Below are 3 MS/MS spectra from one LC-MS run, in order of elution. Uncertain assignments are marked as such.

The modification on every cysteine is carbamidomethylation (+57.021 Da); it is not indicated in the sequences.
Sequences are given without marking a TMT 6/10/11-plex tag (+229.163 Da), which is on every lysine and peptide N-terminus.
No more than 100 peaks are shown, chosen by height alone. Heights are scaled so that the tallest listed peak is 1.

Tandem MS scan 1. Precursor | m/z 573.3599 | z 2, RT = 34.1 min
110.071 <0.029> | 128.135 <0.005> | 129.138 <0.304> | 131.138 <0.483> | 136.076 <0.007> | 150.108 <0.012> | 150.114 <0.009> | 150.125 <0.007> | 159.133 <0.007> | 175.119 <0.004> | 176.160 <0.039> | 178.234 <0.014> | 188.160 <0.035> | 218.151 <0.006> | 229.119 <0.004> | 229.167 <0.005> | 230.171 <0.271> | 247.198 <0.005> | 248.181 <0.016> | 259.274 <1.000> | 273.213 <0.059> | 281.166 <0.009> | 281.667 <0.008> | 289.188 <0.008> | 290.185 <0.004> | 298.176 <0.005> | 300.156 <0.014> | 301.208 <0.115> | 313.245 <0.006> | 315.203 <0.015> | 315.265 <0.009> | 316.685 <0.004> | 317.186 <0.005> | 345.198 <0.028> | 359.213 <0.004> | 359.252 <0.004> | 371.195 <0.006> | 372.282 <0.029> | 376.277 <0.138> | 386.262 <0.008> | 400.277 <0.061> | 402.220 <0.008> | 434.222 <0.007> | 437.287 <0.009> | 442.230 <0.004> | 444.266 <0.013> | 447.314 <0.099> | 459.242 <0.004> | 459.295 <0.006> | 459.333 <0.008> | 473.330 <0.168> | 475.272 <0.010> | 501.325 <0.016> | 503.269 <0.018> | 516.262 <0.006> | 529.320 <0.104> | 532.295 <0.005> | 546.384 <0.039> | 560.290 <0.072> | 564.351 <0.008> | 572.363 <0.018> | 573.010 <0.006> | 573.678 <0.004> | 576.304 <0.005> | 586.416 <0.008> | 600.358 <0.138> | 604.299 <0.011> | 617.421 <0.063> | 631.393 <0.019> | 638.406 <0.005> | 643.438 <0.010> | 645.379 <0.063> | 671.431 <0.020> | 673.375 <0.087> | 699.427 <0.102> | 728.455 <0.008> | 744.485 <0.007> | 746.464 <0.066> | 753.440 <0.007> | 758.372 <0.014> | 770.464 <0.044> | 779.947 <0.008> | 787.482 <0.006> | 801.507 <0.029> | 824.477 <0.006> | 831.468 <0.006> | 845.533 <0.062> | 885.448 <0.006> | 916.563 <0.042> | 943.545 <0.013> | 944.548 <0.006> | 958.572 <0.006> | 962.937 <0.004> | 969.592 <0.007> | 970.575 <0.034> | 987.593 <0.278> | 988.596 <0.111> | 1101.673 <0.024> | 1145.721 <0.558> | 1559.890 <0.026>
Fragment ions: 376.277 y1 +K, 473.330 y2 +P, 586.416 y3 +L, 643.438 y4 +G, 744.485 y5 +T, 801.507 y6 +G, 345.198 b1 +N[Deamidated], 402.220 b2 +G, 503.269 b3 +T, 560.290 b4 +G, 673.375 b5 +L, 359.252 y1-NH3, 475.272 a3, 532.295 a4, 645.379 a5, 564.351 p-H2O²⁺, 230.171 cleaved tag, 128.135 reporter ion, 129.138 reporter ion, 131.138 reporter ion
Match: N[Deamidated]GTGLPK
Reliability: 65%
Neutral mass: 1144.705 Da

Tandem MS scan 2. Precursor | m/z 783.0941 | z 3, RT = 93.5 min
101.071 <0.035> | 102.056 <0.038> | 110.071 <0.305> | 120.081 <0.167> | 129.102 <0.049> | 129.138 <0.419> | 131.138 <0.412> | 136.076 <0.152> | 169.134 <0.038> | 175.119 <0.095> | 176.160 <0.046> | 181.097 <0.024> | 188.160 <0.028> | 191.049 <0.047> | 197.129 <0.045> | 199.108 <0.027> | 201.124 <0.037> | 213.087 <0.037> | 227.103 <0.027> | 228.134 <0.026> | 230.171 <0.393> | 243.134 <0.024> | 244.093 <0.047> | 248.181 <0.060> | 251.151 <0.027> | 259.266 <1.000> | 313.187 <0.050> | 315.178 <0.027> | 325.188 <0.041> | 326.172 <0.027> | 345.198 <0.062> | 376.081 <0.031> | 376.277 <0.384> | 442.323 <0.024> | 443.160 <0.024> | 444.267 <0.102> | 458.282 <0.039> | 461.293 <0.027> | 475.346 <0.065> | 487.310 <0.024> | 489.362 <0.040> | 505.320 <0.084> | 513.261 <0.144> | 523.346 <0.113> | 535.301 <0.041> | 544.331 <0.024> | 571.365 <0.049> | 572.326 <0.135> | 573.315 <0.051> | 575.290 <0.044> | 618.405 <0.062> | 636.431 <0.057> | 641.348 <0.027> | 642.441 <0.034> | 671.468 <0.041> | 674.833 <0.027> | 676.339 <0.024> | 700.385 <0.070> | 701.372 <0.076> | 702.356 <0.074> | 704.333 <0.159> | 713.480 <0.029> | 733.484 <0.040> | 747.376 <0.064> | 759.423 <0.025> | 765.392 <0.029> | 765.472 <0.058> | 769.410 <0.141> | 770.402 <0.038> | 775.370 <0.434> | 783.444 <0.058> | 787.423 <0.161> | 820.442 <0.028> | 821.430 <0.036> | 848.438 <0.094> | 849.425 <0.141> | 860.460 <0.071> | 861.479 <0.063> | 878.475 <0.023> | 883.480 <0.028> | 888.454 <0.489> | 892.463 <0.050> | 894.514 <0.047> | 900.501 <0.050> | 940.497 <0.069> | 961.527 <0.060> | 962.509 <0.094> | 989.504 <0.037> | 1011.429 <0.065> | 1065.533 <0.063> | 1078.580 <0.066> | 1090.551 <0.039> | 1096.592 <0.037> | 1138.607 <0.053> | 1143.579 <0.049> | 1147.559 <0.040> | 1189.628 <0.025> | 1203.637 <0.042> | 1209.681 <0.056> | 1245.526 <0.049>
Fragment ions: 376.277 y1 +K, 505.320 y2 +E, 618.405 y3 +L, 861.479 y5 +DQ, 458.282 b2 +ID, 573.315 b3 +D, 701.372 b4 +Q, 848.438 b5 +F, 961.527 b6 +I, 1189.628 b8 +IN[Deamidated], 487.310 y2-H2O, 820.442 a5, 101.071 Q immonium, 102.056 E immonium, 120.081 F immonium, 230.171 cleaved tag, 129.138 reporter ion, 131.138 reporter ion
Match: IDDQFIIN[Deamidated]PTVDQLEK
Reliability: 55%
Other contenders: IDDQ[Deamidated]FIINPTVDQLEK [30%]
The fragments leave the site open.
Neutral mass: 2346.260 Da

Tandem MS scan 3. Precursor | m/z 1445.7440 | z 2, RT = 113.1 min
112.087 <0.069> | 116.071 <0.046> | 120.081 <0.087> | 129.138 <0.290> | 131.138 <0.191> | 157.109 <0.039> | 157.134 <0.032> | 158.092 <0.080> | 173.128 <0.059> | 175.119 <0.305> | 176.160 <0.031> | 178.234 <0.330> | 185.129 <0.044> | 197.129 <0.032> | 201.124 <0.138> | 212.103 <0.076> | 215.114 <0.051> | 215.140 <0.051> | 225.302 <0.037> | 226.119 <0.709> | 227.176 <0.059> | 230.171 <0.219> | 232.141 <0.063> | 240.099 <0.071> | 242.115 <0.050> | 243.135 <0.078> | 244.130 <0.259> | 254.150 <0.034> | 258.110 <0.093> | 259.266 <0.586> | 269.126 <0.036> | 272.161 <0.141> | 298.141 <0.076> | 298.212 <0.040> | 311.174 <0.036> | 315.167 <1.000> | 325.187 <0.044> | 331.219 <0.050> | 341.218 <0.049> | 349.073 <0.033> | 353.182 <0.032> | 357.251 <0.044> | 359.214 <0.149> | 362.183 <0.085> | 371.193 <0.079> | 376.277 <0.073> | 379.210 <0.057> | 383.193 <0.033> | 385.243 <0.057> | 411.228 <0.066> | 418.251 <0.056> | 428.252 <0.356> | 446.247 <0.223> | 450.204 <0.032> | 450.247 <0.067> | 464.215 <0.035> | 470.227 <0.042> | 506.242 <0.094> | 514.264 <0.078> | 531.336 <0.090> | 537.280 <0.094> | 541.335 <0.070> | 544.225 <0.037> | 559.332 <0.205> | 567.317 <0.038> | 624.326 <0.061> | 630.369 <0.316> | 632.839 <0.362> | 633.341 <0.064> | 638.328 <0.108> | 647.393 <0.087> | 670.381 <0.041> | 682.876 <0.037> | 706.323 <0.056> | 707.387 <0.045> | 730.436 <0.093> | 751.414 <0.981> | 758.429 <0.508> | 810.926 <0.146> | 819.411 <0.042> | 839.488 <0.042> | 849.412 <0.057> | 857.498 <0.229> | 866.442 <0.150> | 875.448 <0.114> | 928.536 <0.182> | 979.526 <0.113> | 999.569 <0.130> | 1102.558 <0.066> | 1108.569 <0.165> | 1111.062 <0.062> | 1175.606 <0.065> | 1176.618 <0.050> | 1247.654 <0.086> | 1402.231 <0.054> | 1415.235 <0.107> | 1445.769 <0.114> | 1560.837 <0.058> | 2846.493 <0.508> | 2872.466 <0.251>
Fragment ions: 175.119 y1 +R, 506.242 y4 +AME, 706.323 y6 +AE, 819.411 y7 +I, 1175.606 y11, 359.214 b1 +E, 446.247 b2 +S, 559.332 b3 +I, 630.369 b4 +A, 758.429 b5 +Q, 857.498 b6 +V, 928.536 b7 +A, 999.569 b8 +A, 157.109 y1-H2O, 158.092 y1-NH3, 839.488 b6-H2O, 331.219 a1, 418.251 a2, 531.336 a3, 730.436 a5, 226.119 internal VGS-H2O, 244.130 internal VGS, 254.150 internal SIA-H2O, 258.110 internal AAD, 272.161 internal SIA, 298.212 internal LIA, 385.243 internal SLIA, 112.087 R-NH3 immonium, 230.171 cleaved tag, 129.138 reporter ion, 131.138 reporter ion, 1176.618 y11 iso1
Match: ESIAQVAAISAADEEVGSLIAEAMER isolated at M+1
Reliability: 99%
Chemical formula: C119[13C]4H206N31[15N]O45S
Intensity explained: 38%
Neutral mass: 2889.473 Da (M+1 peak)

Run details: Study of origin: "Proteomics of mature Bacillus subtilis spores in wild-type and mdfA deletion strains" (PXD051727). Material from Bacillus subtilis PY79 was analysed. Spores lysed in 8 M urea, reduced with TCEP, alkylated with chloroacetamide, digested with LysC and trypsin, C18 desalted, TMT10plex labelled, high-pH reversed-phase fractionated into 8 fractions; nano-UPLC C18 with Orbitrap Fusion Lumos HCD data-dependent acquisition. Sample details: strain: PY79; material: mature spores; extract: high pH reversed-phase peptide fraction; fraction: 3. Digestion was done with trypsin.